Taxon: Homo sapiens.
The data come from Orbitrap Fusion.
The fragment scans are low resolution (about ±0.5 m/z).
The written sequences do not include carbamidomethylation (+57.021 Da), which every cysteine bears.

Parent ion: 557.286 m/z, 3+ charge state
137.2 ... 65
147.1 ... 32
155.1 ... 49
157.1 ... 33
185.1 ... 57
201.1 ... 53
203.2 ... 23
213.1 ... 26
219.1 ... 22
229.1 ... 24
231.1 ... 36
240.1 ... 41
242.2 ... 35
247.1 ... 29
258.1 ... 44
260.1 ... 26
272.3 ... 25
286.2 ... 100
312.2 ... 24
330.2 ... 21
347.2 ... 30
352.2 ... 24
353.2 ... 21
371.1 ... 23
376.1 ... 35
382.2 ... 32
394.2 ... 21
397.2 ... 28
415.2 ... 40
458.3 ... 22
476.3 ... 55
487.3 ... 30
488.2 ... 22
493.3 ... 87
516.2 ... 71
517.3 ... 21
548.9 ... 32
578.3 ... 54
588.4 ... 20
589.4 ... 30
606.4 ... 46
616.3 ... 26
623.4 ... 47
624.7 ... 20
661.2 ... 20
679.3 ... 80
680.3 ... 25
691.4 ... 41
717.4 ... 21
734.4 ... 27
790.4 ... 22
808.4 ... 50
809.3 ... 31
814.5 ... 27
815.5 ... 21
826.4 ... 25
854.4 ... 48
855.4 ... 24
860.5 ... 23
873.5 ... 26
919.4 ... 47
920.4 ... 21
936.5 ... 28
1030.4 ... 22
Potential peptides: {"K(+8)VEQLQQEYTEMK(+8)": 0.99}
Matched intensity: 40%
Bond coverage: 9 of 12
From protein: E3 ubiquitin/ISG15 ligase TRIM25 (TRIM25, Q14258)
Protein positions: 237-249
Neutral mass: 1668.836 Da
Residues the ladder does not order: K1-Q4
Assignments: 155.1 [y1] | 219.1 [b2-NH3] | 247.1 [b4++] | 286.2 [y2] | 347.2 [b3-H2O] | 397.2 [y3-H2O] | 415.2 [y3] | 476.3 [b4-NH3] | 487.3 [b8-H2O++] | 493.3 [b4] | 516.2 [y4] | 517.3 [y4 isotope] | 588.4 [b5-H2O] | 589.4 [y9++] | 606.4 [b5] | 679.3 [y5] | 680.3 [y5 isotope] | 734.4 [b6] | 808.4 [y6] | 809.3 [y6 isotope] | 936.5 [y7]